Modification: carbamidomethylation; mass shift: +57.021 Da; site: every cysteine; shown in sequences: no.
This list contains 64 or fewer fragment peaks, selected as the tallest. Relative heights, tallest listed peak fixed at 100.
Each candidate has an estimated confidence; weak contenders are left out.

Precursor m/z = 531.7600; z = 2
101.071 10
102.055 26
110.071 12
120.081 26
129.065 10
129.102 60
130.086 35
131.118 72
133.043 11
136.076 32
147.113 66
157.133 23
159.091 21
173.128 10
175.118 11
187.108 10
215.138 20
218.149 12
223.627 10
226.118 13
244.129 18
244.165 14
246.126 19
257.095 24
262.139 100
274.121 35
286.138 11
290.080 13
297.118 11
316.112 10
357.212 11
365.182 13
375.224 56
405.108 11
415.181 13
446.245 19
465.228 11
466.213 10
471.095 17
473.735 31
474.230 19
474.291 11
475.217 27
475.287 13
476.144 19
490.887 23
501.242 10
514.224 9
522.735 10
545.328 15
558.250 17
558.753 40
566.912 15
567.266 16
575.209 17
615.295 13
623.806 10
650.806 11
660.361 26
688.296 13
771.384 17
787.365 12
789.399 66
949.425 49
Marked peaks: 147.113 y1 +K; 262.139 y2 +N(deam); 375.224 y3 +L; 474.291 y4 +V; 545.328 y5 +A; 660.361 y6 +D; 789.399 y7 +E; 949.425 y8 +C; 475.217 y8^2+; 274.121 b2 +LC; 688.296 b6; 129.102 y1-18; 130.086 y1-17; 244.129 y2-18; 357.212 y3-18; 771.384 y7-18; 466.213 y8-18^2+; 246.126 a2; 286.138 internal DAV; 316.112 internal EDA; 405.108 internal CED; 415.181 internal EDAV; 476.144 internal CEDA; 102.055 E immonium; 133.043 C(cam) immonium
Match: LCEDAVLN(deam)K
Confidence: 99%
Chemical formula: C44H75N11O17S | Bond coverage: 8 of 8 | Source protein: UDP-glucuronosyltransferase 2B17 (UGT2B17, O75795) | Residues: 127-135 | Measured neutral mass: 1061.505 Da

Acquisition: Sample origin: Homo sapiens. Sample details: material: colorectal tissue, microdissected cells (FFPE); clinical group: normal mucosa. The protein sample was treated with trypsin for digestion. The fragments were produced by HCD.